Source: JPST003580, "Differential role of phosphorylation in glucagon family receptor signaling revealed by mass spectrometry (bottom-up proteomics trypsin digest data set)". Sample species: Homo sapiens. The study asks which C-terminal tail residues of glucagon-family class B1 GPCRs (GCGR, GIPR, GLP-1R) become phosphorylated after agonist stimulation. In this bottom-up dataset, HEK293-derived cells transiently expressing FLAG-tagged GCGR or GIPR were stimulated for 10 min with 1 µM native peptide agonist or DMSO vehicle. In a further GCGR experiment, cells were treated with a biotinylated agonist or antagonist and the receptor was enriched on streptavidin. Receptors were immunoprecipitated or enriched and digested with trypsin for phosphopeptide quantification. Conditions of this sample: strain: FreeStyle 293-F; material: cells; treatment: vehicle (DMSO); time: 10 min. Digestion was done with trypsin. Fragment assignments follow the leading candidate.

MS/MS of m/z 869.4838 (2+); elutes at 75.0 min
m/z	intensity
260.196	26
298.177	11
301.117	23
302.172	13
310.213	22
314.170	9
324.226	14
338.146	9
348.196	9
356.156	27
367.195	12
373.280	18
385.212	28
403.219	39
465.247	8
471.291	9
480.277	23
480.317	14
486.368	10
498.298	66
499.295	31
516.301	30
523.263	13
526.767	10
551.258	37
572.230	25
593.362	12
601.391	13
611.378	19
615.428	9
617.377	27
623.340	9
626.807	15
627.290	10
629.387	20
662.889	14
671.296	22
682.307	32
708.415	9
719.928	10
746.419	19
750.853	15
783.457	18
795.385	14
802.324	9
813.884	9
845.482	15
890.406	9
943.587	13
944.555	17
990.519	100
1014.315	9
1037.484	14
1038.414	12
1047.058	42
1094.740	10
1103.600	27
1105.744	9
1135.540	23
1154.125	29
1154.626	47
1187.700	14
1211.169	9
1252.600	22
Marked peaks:
- b5, 551.258
- b6, 682.307
- y2, 260.196
- b3, 301.117
- b12, 1252.600
- y15++, 783.457
- y3, 373.280
- b12++, 626.807
- y11, 1187.700
- b7, 795.385
- y12++, 662.889
- y9, 943.587
- a5, 523.263
- b10++, 526.767
- y4, 486.368
- internal LAE, 314.170
Top hit: (+57.02)-DGALHMIGSLAEILLK, probability 0.65; else D(+57.02)GALHMIGSLAEILLK, probability 0.10; else other, probability 0.25
The doubt is over which residue is modified.
Neutral mass: 1736.953 Da